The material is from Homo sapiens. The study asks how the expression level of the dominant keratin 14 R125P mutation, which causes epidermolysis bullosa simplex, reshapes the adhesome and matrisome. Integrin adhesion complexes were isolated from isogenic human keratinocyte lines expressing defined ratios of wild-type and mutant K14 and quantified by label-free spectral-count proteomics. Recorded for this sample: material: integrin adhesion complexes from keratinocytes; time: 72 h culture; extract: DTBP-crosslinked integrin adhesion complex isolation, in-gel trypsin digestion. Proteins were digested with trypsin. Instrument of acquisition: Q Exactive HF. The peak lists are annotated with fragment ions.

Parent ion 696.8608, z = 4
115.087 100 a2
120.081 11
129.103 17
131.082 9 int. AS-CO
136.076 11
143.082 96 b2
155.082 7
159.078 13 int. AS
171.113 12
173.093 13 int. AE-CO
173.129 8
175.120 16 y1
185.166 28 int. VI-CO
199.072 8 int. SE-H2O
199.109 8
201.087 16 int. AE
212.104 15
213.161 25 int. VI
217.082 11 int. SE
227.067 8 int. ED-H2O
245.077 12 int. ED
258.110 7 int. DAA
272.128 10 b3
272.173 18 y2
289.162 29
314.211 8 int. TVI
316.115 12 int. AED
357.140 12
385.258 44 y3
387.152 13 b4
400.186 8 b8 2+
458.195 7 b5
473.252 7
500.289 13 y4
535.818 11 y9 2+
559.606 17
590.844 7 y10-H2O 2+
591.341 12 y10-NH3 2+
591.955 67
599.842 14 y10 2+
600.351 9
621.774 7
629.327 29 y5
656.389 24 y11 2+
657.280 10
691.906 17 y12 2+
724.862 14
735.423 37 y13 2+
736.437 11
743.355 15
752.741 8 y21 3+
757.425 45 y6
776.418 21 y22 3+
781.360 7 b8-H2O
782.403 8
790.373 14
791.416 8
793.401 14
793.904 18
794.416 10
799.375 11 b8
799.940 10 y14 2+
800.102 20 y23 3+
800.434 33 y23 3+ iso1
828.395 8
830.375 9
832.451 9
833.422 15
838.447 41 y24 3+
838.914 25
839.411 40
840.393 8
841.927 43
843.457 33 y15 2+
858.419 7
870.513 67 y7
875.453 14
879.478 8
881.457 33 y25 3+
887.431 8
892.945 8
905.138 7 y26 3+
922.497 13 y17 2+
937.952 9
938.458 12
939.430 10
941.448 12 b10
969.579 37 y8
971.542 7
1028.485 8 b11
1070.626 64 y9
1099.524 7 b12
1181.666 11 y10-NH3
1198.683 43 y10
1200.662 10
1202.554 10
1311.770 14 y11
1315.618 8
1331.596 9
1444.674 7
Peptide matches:
- AAEDAANRAASASESALQTVIKEDLPR (confident, 99%)
Mods: none
Theoretical neutral mass: 2783.4050 Da
Precursor error: +3.3 ppm
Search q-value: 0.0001
Measured neutral mass: 2783.414 Da
Residues whose order the peaks leave open: N7-R8